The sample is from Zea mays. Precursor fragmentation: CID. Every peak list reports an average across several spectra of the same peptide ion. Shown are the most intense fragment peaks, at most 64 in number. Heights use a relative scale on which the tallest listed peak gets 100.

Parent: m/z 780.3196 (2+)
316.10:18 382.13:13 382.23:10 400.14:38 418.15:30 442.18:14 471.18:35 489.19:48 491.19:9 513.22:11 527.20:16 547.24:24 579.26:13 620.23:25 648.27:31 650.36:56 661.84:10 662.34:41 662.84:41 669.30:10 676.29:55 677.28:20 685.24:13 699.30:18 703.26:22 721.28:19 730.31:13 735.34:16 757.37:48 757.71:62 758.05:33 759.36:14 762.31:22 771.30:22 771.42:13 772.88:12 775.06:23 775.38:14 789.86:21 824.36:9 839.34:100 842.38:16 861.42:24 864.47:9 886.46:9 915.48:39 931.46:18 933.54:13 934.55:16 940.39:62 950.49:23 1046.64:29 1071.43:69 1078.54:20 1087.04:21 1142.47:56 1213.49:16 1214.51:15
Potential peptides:
1. DSGSAAMTYEN(deam)YLH	0.99
PTMs: deamidation on N11; Elemental formula: C66H94N16O26S; Calculated mass: 1558.6246 Da; Share of listed intensity explained: 43%; Cleavages seen: 7 of 13; Order not fixed by the main ion series: D1-S4, N11-H14
Peak labels: b5-H2O at 400.14 | b5 at 418.15 | b6-H2O at 471.18 | b6 at 489.19 | y4 at 547.24 | b7 at 620.23 | y5 at 676.29 | y5 M+1 at 677.28 | b8-H2O at 703.26 | b8 at 721.28 | precursor-H2O++ at 771.30 | y6 at 839.34 | y7 at 940.39 | y8 at 1071.43 | y9 at 1142.47 | y10 at 1213.49 | y10 M+1 at 1214.51